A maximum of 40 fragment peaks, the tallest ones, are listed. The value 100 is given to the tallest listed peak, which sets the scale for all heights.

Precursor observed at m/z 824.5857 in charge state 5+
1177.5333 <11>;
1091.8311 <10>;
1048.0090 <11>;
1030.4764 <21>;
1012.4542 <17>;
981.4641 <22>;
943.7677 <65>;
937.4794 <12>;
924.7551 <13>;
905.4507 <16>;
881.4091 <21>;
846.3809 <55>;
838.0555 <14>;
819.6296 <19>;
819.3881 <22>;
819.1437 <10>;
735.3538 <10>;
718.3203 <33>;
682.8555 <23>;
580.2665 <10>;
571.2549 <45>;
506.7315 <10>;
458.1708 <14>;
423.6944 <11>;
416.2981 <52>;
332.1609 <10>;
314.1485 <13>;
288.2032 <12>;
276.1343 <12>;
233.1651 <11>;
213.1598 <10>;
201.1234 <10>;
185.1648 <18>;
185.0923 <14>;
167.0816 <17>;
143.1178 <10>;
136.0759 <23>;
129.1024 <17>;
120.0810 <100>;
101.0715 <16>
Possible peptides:
- C[Carbamidomethyl]PEALFQPSFLGMESC[Carbamidomethyl]GIHETTFN[Deamidated]SIMKC[Carbamidomethyl]DVDIRK - 80%
- C[Carbamidomethyl]PEALFQPSFLGMESC[Carbamidomethyl]GIHETTFNSIMKC[Carbamidomethyl]DVDIRK with an M+1 precursor - 5%
Precursor neutral mass: 4117.892 Da
Assignments for the first candidate: imm(Q) (101.0715), imm(F) (120.0810), y1-H2O (129.1024), internal PS-H2O (167.0816), internal PS (185.0923), internal SI (201.1234), internal FQ (276.1343), internal PSF-H2O (314.1485), internal PSF (332.1609), y3 (416.2981), b4 (458.1708), b5 (571.2549), y11++ (682.8555), b6 (718.3203), y21+++ (838.0555), b7 (846.3809), y7 (905.4507), y23+++ (924.7551), y24+++ (943.7677), y25+++ (981.4641), b9-H2O (1012.4542), b9 (1030.4764), y17++ (1048.0090), y28+++ (1091.8311), b10 (1177.5333)

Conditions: The sample derives from Homo sapiens. Sample details: material: prostate tissue, FFPE radical prostatectomy; extract: whole cell protein extract, FASP digest; method: super-SILAC spike-in, SAX fractionation, Q Exactive. enzyme=trypsin. The fragments were produced by HCD.